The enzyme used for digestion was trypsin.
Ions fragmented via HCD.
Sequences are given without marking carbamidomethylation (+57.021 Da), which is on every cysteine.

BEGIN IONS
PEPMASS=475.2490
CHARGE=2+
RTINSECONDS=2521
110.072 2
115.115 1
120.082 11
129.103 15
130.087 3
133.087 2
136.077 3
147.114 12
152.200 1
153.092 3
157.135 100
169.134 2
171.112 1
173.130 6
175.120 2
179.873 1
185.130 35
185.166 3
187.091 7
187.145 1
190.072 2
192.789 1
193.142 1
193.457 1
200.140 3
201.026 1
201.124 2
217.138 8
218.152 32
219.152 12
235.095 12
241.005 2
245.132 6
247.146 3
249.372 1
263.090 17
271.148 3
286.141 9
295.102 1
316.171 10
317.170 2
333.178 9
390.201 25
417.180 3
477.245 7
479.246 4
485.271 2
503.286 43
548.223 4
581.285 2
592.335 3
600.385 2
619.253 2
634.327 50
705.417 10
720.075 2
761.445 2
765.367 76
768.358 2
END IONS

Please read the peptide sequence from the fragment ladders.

Precursor: m/z 475.2490; charge: 2+; neutral mass: 948.483 Da.

y ladder, read from the C-terminal end, beginning with water plus a proton (19.018):
y1 147.114: +128.096 = K
y2 218.152: +71.038 = A
y3 333.178: +115.026 = D
y4 390.201: +57.023 = G
y5 503.286: +113.085 = L/I
y6 634.327: +131.041 = M
y7 765.367: +131.040 = M
The last y ion falls 184.12 short of MH+, which corresponds to a gap, perhaps A + L/I

Start at 1.007 (a proton) and follow the b series from the N-terminus:
b2 185.130: +184.123 = a gap, perhaps A + L/I
b3 316.171: +131.041 = M

These singly charged ions give only part of the sequence: [184.123 Da]MMLGDAK. Read L as L or I.

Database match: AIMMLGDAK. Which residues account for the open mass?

AI weighs 184.121, for the gap of 184.123.
Peptide mass: 948.477 Da (calculated).

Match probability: 0.99
Ion assignments: 129.103 is y1-H2O, 130.087 is y1-NH3, 147.114 is y1, 157.135 is a2, 171.112 is internal LG, 185.130 is b2, 187.091 is y4-NH3²⁺, 200.140 is y2-H2O, 201.124 is y2-NH3, 217.138 is internal IM-CO, 218.152 is y2, 235.095 is internal MM-CO, 245.132 is internal IM, 263.090 is internal MM, 286.141 is internal LGD, 316.171 is b3, 333.178 is y3, 390.201 is y4, 417.180 is internal MLGD, 485.271 is y5-H2O, 503.286 is y5, 634.327 is y6, 765.367 is y7